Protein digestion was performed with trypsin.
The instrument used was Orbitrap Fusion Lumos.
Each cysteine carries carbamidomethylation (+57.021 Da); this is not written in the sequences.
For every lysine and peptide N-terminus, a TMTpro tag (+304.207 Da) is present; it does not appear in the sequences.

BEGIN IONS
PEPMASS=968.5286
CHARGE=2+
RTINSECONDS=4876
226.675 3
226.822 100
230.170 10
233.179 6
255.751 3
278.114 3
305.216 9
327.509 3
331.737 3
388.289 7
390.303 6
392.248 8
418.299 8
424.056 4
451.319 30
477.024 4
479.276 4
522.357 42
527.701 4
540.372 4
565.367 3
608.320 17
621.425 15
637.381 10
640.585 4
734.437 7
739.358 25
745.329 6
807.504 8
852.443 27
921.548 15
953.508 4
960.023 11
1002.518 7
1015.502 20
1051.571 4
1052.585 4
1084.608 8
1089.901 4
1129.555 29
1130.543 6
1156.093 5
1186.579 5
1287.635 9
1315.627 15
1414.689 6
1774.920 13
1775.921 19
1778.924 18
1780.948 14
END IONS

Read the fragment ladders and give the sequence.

With a charge of 2+, the precursor at m/z 968.5286 amounts to 1935.043 Da as a neutral molecule.

We read the y series from the C-terminus, starting from water plus a proton (19.018):
y1 451.319: +432.301 = K(+304.21)
y2 522.357: +71.038 = A
y3 621.425: +99.068 = V
y4 807.504: +186.079 = W
y5 921.548: +114.044 = N
y6 1084.608: +163.060 = Y
Delta mass, final y ion to intact peptide (MH+): 851.44 = an unresolved gap

b series, read from the N-terminus, beginning at a proton (1.007):
b1 392.248: +391.241 = S with the terminal +304.21
b2 479.276: +87.028 = S
b3 608.320: +129.044 = E
b4 739.358: +131.038 = M
b5 852.443: +113.085 = L/I
b6 1015.502: +163.059 = Y
b7 1129.555: +114.053 = N
b8 1315.627: +186.072 = W
b9 1414.689: +99.062 = V
Final b -> MH+ less water: 503.35 = maybe A + K(+304.21); order not shown

The assignment is SSEMLYNWVAK, and calculation gives its mass as 1935.042 Da. The steps do not tell L from I, so the letters chosen there are not shown by the ladders.

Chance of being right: 99%
Marked peaks: y2 = 522.357; y1 = 451.319; b7 = 1129.555; b5 = 852.443; b4 = 739.358; b6 = 1015.502; b3 = 608.320; y5 = 921.548; y3 = 621.425; b8 = 1315.627; whole tag = 305.216; a8 = 1287.635; y4 = 807.504; y6 = 1084.608; b1 = 392.248; b9 = 1414.689; b2 = 479.276; internal-YN = 278.114